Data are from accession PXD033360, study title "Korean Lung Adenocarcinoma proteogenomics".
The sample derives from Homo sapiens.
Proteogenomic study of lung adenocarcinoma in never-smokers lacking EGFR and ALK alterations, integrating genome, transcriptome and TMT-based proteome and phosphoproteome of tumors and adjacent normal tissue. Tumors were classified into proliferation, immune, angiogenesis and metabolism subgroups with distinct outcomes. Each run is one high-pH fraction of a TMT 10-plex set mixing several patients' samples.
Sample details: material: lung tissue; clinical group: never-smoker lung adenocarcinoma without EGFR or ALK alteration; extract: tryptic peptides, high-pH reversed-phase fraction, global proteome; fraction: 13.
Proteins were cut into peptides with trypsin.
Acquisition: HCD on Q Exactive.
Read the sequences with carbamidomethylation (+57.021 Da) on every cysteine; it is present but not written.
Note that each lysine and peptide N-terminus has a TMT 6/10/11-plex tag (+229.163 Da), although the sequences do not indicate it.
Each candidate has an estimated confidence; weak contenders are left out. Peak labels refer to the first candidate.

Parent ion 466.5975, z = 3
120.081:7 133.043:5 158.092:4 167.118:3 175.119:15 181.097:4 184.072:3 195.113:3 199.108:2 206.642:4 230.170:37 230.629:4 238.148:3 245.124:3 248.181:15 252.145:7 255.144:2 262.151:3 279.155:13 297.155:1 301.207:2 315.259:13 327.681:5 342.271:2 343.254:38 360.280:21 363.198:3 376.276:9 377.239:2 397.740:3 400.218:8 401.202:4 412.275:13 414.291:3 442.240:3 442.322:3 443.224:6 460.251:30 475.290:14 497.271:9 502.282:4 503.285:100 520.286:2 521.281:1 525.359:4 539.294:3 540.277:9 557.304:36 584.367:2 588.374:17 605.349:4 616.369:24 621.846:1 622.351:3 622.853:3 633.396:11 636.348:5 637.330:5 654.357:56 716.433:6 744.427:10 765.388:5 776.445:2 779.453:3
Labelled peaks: y1 +R 175.119, y2 +S 262.151, y3 +T 363.198, y4 +P 460.251, y4(2+) 230.629, y5 +P 557.304, y5(2+) 279.155, y6 +P 654.357, y6(2+) 327.681, b1 +I 343.254, b2 +C 503.285, b3 +L 616.369, b4 +Q 744.427, y1-NH3 158.092, y2-NH3 245.124, y4-H2O 442.240, y4-NH3 443.224, y5-H2O 539.294, y5-NH3 540.277, y6-H2O 636.348, y6-NH3 637.330, y7-NH3 765.388, a1 315.259, a2 475.290, a3 588.374, a4 716.433, int PP-CO 167.118, int PT-H2O 181.097, int PP 195.113, int PT 199.108, imm C(cam) 133.043, intact tag 230.170
Best candidate: ICLQPPPTSR
Assignment confidence: 0.99
Not ruled out: none found
Bonds covered: 9 of 9
Protein: Valine--tRNA ligase (VARS1, P26640)
Species: Homo sapiens
Observed mass: 1396.771 Da
Order not fixed by the main ion series: none